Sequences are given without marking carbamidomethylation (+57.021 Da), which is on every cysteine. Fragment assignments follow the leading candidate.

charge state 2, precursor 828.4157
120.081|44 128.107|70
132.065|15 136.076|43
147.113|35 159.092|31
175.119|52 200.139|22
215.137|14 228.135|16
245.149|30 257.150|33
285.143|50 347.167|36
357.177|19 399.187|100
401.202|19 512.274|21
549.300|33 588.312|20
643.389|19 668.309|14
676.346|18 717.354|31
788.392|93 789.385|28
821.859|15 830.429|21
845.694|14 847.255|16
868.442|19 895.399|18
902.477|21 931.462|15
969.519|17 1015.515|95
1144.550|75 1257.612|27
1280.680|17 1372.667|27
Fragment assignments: 128.11 a1, 175.12 y1, 200.14 internal NL-CO, 228.14 internal NL, 257.15 a2, 285.14 b2, 347.17 y3, 357.18 internal ENL, 399.19 b3, 512.27 b4, 588.31 y5, 717.35 y6, 788.39 y7, 868.44 b7, 1015.52 y9, 1144.55 y10
Peptide call: [Acetyl]-LENLENLAEQLGDR
Confidence: 85%
Molecular formula: C69H114N20O27
Calculated mass: 1654.8162 Da
Mass error: +0.4 ppm
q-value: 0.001
From protein: Male fertility factor kl5 (kl-5, Q5LJN5)
Position in protein: 244-257
Species: Drosophila melanogaster
Residues whose order the peaks leave open: L1-E2, N6-L7, Q10-L11, G12-D13

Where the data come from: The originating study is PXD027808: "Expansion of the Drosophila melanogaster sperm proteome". Sample: Drosophila melanogaster. Sample details: strain: w1118; material: sperm from seminal vesicles; time: 7 days old; medium: cornmeal medium. Cleavage enzyme: trypsin. Spectra from Q Exactive.